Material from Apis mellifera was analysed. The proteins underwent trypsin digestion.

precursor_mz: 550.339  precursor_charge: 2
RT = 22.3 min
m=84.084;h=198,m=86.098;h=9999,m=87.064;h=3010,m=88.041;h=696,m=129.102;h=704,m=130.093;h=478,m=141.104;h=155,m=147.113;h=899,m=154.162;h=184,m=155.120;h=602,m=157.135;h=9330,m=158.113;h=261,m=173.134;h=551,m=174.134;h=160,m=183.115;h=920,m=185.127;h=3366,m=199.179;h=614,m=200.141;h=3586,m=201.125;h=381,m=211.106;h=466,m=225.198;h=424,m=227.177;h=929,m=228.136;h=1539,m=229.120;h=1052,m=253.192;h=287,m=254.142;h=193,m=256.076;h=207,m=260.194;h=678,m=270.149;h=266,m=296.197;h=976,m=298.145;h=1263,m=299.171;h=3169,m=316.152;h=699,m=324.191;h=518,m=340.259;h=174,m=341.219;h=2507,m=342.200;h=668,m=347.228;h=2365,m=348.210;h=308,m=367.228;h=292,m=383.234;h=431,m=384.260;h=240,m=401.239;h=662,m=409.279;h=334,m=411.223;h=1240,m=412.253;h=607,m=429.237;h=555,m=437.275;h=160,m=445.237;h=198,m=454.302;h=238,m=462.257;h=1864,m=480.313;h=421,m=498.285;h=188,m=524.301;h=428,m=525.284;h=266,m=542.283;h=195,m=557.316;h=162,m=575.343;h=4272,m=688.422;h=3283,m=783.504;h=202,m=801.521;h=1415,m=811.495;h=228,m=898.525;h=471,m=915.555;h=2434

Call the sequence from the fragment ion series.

The 2+ precursor at m/z 550.339 corresponds to a neutral mass of 1098.663 Da.

y ladder (C-terminus first), start = water + proton (19.018):
y1 147.113: +128.095 = K
y2 260.194: +113.081 = L/I
y3 347.228: +87.034 = S
y4 462.257: +115.029 = D
y5 575.343: +113.086 = L/I
y6 688.422: +113.079 = L/I
y7 801.521: +113.099 = L/I
y8 915.555: +114.034 = N
From the last y ion to the whole peptide (MH+): 184.12 = a gap that fits A + L/I (order open)

b fragments, read from the N-terminus, starting with one proton (1.007):
b2 185.127: +184.120 = a gap that fits A + L/I (order open)
b3 299.171: +114.044 = N
b4 412.253: +113.082 = L/I

Result: <184.120>NLLLDSLK, incomplete where a mass is shown. L is written for L/I.

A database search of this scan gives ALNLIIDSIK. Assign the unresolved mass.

184.120 = AL (calculated 184.121)
Peptide mass: 1098.665 Da (calculated).

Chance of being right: 99%
Ions assigned:
L/I immonium 86.098
D immonium 88.041
y1-H2O 129.102
y1 147.113
a2 157.135
internal SI-H2O 183.115
b2 185.127
internal LI-CO 199.179
internal LN-CO 200.141
internal SI 201.125
internal LI 227.177
internal LN 228.136
internal ID 229.120
y2 260.194
b3 299.171
internal IDS 316.152
internal LII 340.259
internal LNL 341.219
internal IID 342.200
y3 347.228
a4 384.260
b4 412.253
internal IIDS 429.237
y4-NH3 445.237
internal LNLI 454.302
y4 462.257
y5-H2O 557.316
y5 575.343
y6 688.422
y7-H2O 783.504
y7 801.521
y8-NH3 898.525
y8 915.555